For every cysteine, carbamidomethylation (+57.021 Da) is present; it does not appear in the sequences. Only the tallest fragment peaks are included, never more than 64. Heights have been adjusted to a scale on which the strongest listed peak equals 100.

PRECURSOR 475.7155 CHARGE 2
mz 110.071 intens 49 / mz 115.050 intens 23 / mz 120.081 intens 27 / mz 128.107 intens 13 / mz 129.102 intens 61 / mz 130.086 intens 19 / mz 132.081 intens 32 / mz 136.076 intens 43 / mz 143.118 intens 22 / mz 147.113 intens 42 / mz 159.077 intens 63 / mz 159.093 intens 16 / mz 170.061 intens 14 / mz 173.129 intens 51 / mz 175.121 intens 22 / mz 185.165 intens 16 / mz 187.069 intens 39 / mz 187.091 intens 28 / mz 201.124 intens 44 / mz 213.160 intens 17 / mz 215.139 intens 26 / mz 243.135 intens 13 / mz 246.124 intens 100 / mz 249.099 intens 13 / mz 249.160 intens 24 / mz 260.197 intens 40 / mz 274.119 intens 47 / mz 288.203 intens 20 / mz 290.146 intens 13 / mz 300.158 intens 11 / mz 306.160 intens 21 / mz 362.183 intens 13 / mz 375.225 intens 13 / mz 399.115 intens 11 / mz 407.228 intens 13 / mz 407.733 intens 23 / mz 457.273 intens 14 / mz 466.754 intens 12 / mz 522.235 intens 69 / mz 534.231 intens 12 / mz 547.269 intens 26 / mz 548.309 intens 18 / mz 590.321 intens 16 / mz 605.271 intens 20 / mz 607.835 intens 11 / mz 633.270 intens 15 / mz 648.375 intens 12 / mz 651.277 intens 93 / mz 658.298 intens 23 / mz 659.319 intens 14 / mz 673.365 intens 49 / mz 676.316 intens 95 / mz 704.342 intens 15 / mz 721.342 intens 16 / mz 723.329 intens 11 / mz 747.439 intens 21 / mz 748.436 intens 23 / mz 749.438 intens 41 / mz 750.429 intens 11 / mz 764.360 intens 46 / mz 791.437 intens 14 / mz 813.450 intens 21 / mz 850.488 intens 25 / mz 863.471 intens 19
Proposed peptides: {"DALESEMR": "near certain"}
Formula: C37H63N11O16S
Precursor error: -1.1 ppm
Explained intensity: 21%
Order not shown by the fragments: D1-A2, S5-E6
Labelled peaks:
- 175.121: y1
- 306.160: y2
- 522.235: y4
- 651.277: y5
- 764.360: y6
- 187.069: b2
- 300.158: b3
- 633.270: y5-H2O
- 159.077: a2

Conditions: The sample is from Mus musculus. Conditions of this sample: material: primary myoblasts; genotype: floxed control (Tnf flox); time: 2 days differentiation; extract: cytoplasmic protein fraction. Enzymatic digestion was performed using trypsin. The peptide ions were fragmented by HCD; the mass spectrometer was Orbitrap Exploris 480.